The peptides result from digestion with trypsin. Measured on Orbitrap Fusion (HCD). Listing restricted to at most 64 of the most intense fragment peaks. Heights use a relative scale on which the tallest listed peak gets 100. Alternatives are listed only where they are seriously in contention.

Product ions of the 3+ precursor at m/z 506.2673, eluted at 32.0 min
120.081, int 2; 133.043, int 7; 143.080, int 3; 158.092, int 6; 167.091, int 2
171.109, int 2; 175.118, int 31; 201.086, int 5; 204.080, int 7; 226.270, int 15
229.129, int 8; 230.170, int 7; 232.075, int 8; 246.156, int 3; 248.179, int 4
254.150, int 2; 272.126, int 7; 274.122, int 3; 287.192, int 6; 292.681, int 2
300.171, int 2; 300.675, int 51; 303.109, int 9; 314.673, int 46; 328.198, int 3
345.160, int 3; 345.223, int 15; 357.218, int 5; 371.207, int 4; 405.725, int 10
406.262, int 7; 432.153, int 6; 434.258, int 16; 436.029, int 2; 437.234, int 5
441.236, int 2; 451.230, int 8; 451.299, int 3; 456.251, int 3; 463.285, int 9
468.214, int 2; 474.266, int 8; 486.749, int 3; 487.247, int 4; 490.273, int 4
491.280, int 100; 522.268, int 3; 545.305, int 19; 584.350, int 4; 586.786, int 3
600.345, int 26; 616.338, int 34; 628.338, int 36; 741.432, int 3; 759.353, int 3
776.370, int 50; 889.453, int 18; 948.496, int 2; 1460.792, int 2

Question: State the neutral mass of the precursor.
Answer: 1515.780 Da, obtained as 3 × (m/z − 1.00728).

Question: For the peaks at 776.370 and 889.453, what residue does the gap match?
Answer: The step is 113.083; leucine or isoleucine (L/I) has residue mass 113.084 and matches it.

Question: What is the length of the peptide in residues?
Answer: It has 12 residues.

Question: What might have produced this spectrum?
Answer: [+229.1629]-GFGHLC[+57.0215]AAEVAR
Confidence: 99%
Alternatives: none

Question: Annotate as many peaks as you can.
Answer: 120.08 immonium F | 133.04 immonium C(cam) | 143.08 internal AA | 158.09 y1-NH3 | 175.12 y1 | 201.09 internal AE | 204.08 internal C[+57.0215]A-CO | 229.13 y2-NH3 | 230.17 cleaved tag | 232.08 internal C[+57.0215]A | 246.16 y2 | 272.13 internal AAE | 274.12 internal LC[+57.0215] | 287.19 b1 | 303.11 internal C[+57.0215]AA | 314.67 b4^2+ | 328.20 y3-NH3 | 345.16 internal LC[+57.0215]A | 345.22 y3 | 406.26 a2 | 432.15 internal C[+57.0215]AAE | 434.26 b2 | 451.23 b6^2+ | 456.25 y4-H2O | 463.29 a3 | 474.27 y4 | 486.75 b7^2+ | 491.28 b3 | 522.27 b8^2+ | 545.31 y5 | 586.79 b9^2+ | 600.35 a4 | 616.34 y6 | 628.34 b4 | 776.37 y7 | 889.45 y8

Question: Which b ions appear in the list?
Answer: b1, b2, b3, b4, b6, b7, b8 and b9.